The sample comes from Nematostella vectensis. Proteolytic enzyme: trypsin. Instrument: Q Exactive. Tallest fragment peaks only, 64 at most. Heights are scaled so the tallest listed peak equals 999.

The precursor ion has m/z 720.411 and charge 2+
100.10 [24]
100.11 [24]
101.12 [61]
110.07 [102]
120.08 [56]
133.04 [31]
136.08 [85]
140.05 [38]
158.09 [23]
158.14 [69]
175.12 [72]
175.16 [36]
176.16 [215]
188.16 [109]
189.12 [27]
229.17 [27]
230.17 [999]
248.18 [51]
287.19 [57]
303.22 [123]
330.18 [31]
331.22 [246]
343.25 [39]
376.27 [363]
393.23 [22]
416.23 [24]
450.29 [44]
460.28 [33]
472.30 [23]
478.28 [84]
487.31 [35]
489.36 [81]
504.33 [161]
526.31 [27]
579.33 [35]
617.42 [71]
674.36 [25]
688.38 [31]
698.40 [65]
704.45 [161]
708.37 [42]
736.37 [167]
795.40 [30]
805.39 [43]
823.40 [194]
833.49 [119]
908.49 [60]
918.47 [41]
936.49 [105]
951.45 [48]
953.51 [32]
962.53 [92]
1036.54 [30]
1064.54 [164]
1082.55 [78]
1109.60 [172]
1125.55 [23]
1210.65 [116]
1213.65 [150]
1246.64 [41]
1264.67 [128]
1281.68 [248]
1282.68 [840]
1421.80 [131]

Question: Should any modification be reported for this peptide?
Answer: Yes. Mods: a TMT 6/10/11-plex tag on the N-terminus and a TMT 6/10/11-plex tag on K8.

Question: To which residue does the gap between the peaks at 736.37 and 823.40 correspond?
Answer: The match is serine (S): gap 87.03, residue mass 87.03.

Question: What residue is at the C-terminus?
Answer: The residue is lysine (K).

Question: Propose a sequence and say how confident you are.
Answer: (+229.16)-TFEESLQK(+229.16) 99%

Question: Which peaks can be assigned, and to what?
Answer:
m/z 120.08: imm(F)
m/z 230.17: whole tag
m/z 303.22: a1
m/z 331.22: b1
m/z 376.27: y1
m/z 450.29: a2
m/z 460.28: b2-H2O
m/z 478.28: b2
m/z 487.31: y2-NH3
m/z 504.33: y2
m/z 579.33: a3
m/z 617.42: y3
m/z 704.45: y4
m/z 708.37: a4
m/z 736.37: b4
m/z 795.40: a5
m/z 805.39: b5-H2O
m/z 823.40: b5
m/z 833.49: y5
m/z 908.49: a6
m/z 918.47: b6-H2O
m/z 936.49: b6
m/z 962.53: y6
m/z 1036.54: a7
m/z 1064.54: b7
m/z 1109.60: y7

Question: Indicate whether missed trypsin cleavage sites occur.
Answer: There are none.

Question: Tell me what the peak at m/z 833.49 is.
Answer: The ion observed at m/z 833.49 is y5. It represents the last 5 residues (ESLQK), charge 1+.

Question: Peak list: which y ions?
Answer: y1, y2, y3, y4, y5, y6 and y7.